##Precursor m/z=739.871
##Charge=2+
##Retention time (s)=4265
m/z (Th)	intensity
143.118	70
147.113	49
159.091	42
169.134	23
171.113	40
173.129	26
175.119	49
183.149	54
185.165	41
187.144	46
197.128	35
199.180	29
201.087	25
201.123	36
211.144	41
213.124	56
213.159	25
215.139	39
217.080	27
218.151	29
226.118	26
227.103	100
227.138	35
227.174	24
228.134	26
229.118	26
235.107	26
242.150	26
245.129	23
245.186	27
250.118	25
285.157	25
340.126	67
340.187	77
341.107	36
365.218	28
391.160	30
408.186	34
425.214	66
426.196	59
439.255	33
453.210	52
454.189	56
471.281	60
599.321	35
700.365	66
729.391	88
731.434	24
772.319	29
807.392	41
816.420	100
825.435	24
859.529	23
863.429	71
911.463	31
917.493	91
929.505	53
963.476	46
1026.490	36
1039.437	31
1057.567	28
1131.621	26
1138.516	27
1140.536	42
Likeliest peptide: no confident match
Neutral mass: 1477.727 Da

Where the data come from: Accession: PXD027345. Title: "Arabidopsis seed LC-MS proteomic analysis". Organism(s): Arabidopsis thaliana. Experimental condition: strain: Columbia-0; material: germinating seeds; genotype: wild type; extract: total protein, chloroform/methanol precipitation, tryptic digest. The proteins had been digested by trypsin. MS instrument: Q Exactive HF | fragmentation: HCD.